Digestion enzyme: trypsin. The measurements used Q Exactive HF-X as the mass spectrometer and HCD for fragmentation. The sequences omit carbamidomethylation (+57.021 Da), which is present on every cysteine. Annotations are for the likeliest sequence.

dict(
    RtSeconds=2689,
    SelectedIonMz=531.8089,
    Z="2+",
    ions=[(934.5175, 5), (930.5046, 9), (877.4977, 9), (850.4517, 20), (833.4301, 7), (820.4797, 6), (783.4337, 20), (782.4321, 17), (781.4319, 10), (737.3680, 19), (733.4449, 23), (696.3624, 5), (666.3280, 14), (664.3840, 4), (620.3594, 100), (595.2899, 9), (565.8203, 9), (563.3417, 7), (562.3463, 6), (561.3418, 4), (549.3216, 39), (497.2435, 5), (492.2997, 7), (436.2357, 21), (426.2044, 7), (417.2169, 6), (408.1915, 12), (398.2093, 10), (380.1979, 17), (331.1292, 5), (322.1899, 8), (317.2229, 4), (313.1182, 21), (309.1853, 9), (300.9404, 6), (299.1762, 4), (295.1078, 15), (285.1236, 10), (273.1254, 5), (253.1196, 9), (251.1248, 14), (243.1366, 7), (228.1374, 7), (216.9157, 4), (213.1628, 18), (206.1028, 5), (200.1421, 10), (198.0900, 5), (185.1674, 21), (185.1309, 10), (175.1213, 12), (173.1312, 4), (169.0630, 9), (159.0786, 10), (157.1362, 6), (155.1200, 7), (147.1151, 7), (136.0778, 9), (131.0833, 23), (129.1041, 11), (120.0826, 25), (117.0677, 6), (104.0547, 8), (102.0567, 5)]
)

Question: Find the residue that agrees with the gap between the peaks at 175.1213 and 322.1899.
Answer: The residue mass of phenylalanine (F) is 147.0684, which matches the gap of 147.0686.

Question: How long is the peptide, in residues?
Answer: Peptide length = 10 residues.

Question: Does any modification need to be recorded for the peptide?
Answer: No, none.

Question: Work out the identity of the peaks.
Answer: 120.0826 = imm. F; 175.1213 = y1; 185.1674 = a2; 213.1628 = b2; 322.1899 = y2; 417.2169 = y8-NH3++; 595.2899 = y5; 666.3280 = y6; 737.3680 = y7; 833.4301 = y8-NH3; 850.4517 = y8

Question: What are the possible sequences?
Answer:
* VLLAAGDTFR 99%
Looks chimeric with: EGGSIALNFR (2+), giving 331.1292 = b4; 436.2357 = y3; 549.3216 = y4; 620.3594 = y5; 733.4449 = y6; 820.4797 = y7; 877.4977 = y8; 934.5175 = y9